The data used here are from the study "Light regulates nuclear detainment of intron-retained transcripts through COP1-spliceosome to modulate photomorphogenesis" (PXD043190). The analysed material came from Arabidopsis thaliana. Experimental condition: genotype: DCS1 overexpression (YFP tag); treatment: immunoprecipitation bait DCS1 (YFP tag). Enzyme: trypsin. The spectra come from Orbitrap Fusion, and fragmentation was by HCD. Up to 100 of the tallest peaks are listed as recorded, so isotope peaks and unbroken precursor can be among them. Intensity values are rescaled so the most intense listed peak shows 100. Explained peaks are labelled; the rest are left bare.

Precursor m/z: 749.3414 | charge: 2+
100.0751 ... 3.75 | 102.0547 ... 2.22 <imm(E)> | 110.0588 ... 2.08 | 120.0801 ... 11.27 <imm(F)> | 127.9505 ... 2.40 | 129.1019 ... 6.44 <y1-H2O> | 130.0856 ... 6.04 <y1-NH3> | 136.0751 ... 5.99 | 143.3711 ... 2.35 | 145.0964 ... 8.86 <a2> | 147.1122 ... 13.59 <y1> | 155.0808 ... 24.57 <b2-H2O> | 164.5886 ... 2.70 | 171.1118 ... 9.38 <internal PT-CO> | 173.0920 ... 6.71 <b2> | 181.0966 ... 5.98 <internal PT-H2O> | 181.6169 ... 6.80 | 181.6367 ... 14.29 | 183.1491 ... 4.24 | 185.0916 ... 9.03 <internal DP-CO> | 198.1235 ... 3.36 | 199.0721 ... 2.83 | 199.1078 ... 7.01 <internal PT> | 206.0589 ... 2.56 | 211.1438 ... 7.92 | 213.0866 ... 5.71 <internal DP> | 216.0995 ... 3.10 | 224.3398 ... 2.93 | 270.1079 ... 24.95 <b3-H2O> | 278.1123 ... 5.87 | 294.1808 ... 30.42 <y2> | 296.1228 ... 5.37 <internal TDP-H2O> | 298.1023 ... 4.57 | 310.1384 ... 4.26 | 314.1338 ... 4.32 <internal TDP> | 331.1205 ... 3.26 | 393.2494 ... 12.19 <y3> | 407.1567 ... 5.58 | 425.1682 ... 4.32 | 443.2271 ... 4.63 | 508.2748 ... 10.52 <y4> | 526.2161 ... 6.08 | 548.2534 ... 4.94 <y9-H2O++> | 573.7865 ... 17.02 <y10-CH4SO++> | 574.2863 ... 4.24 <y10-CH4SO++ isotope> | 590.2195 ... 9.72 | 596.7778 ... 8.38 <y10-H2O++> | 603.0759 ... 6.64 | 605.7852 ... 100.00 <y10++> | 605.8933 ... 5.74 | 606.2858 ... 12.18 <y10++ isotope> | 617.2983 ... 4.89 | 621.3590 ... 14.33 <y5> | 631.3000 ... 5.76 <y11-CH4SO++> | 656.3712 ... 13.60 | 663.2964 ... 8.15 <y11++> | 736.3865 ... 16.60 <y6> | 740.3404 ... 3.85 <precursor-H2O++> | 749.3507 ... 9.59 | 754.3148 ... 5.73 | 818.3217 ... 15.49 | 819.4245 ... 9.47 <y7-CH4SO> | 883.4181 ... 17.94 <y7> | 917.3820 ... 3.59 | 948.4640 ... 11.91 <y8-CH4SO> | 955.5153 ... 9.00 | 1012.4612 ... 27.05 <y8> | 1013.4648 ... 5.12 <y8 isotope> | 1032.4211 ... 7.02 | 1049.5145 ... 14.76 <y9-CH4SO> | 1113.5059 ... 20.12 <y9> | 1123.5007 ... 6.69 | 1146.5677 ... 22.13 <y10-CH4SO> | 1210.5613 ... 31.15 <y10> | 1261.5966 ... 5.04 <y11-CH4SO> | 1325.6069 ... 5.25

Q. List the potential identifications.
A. ATDPTEM(+15.99)DLDVFK (firm)